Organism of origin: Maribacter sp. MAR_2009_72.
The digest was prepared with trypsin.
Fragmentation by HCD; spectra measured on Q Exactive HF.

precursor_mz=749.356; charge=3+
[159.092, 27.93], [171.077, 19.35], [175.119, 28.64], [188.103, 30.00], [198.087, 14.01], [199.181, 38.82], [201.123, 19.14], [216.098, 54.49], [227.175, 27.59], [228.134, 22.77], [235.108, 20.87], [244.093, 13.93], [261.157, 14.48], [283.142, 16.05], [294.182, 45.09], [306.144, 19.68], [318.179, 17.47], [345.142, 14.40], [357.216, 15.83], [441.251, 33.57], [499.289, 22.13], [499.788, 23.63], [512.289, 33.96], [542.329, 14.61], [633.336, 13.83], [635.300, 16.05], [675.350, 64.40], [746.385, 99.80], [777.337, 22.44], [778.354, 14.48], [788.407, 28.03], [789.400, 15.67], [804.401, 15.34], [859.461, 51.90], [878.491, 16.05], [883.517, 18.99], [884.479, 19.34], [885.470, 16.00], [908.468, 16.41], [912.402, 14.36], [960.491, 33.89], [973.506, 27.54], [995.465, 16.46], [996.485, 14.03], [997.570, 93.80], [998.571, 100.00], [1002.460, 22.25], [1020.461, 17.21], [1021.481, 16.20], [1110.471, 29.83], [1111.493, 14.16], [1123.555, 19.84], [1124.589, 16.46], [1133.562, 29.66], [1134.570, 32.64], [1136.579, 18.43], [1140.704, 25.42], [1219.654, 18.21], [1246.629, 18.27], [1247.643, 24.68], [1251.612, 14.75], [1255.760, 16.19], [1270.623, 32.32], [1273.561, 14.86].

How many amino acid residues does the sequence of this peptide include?
A total of 18 residues.

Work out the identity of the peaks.
294.182 (y2), 441.251 (y3), 512.289 (y4), 675.350 (y5), 746.385 (y6), 859.461 (y7), 973.506 (y8), 1136.579 (y9), 1251.612 (y10), 804.401 (y13^2+), 216.098 (b2), 345.142 (b3), 995.465 (b8), 1110.471 (b9), 1273.561 (b10), 198.087 (b2-H2O), 777.337 (b13-H2O^2+), 188.103 (a2), 306.144 (AYA internal), 357.216 (KDI internal)

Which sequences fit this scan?
NTEMYKDIDYNLAYAFFK
Estimated confidence: 99%
Alternative assignments: none

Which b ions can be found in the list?
b2, b3, b8, b9 and b10.

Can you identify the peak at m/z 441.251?
The peak at m/z 441.251 comes from y3, that is, the last 3 residues (FFK), charge 1+.

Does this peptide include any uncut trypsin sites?
The enzyme failed to cut after K6, giving a count of 1.